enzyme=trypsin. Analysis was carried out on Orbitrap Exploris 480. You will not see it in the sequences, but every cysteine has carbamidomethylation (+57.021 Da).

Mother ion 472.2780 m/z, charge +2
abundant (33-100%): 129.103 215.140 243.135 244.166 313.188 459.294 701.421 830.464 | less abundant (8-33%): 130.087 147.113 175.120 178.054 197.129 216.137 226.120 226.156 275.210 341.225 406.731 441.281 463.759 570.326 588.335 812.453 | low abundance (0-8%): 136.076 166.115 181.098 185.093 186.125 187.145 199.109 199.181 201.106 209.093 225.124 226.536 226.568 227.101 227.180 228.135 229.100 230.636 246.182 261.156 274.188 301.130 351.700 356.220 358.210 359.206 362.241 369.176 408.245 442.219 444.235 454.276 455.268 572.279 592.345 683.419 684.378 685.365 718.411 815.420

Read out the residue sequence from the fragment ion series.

A precursor at m/z 472.2780 with charge 2+ means a neutral mass of 942.541 Da.

The y series goes from the C-terminus, and its starting value is water plus a proton (19.018):
y1 147.113: +128.095 = K
y2 275.210: +128.097 = K
y3 362.241: +87.031 = S
y4 459.294: +97.053 = P
y5 588.335: +129.041 = E
y6 701.421: +113.086 = L/I
y7 830.464: +129.043 = E
Subtract the last y ion from the whole peptide (MH+): 113.08 = L/I

Stepping through the b ions from the N-terminus, beginning from a proton (1.007):
b2 243.135: +242.128 = a gap, perhaps E + L/I, or K + N
b3 356.220: +113.085 = L/I

The peptide IEIEPSKK is the match, with a theoretical mass of 942.539 Da. These steps cannot tell L from I.

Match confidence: secure, 99%
Peak assignments: y1 = 147.113 | y2 = 275.210 | y3 = 362.241 | y4 = 459.294 | y5 = 588.335 | y6 = 701.421 | y7 = 830.464 | b2 = 243.135 | b3 = 356.220 | y1-H2O = 129.103 | y1-NH3 = 130.087 | y4-H2O = 441.281 | y5-H2O = 570.326 | y7-H2O = 812.453 | y7-H2O++ = 406.731 | b2-H2O = 225.124 | a2 = 215.140 | internal PS = 185.093 | internal EP-CO = 199.109 | internal EP-H2O = 209.093 | internal EP = 227.101 | internal PSK = 313.188